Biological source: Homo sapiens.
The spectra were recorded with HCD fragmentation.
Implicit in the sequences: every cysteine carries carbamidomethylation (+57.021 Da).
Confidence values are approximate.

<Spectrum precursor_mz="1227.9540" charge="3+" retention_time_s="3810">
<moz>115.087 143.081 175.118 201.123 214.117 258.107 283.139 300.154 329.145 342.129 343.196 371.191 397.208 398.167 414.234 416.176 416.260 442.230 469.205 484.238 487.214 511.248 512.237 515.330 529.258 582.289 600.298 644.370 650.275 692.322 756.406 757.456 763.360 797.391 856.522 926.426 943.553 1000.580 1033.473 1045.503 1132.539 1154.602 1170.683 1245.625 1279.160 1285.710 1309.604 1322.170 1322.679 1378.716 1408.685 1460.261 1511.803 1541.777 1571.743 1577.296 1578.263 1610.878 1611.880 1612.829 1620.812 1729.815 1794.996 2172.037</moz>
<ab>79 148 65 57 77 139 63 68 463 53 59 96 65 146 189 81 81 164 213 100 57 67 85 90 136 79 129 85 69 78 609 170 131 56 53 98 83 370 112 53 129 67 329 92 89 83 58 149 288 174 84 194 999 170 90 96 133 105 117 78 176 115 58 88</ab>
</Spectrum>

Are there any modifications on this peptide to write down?
No.

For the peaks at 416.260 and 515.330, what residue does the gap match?
A gap of 99.070 fits valine (V), residue mass 99.068.

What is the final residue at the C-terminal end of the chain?
Arginine, i.e. R.

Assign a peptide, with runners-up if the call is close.
  AAADISAYYISTFNFDHALVPEDGIGSVIEVLQR (confidence 0.99)

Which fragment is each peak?
1511.803 [y14]; 756.406 [y14^2]; 329.145 [b4]; 1000.580 [y9]; 1170.683 [y11]; 1322.679 [y24^2+i]; 414.234 [a5]; 1620.812 [y29^2]; 1378.716 [y25^2]; 757.456 [y6]; 1541.777 [y27^2]; 442.230 [b5]; 1322.170 [y24^2]; 143.081 [b2]; 398.167 [int. AYY]; 258.107 [int. AAD]; 529.258 [b6]; 763.360 [b8]; 600.298 [b7]; 1611.880 [y15+i]; 1610.878 [y15]; 926.426 [b9]; 371.191 [int. AADI]; 1577.296 [y28^2]; 515.330 [y4]; 644.370 [y5]; 512.237 [int. PEDGI]; 1285.710 [y12]; 943.553 [y8]; 416.260 [y3]; 582.289 [b7-18]; 115.087 [a2]; 214.117 [b3]; 300.154 [int. ADI]; 511.248 [b6-18]; 1154.602 [y21^2]; 175.118 [y1]; 1794.996 [y17]; 201.123 [int. IS]; 342.129 [int. PED]; 856.522 [y7]

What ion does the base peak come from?
Ion y14 is the peak at m/z 1511.803: the last 14 residues (PEDGIGSVIEVLQR), charge 1+.

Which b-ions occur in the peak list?
b2, b3, b4, b5, b6, b7, b8 and b9.

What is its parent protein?
Cytosolic arginine sensor for mTORC1 subunit 1 (CASTOR1, Q8WTX7), residues 289 to 322.

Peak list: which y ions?
y1, y3, y4, y5, y6, y7, y8, y9, y11, y12, y14, y15, y17, y21, y24, y25, y27, y28 and y29.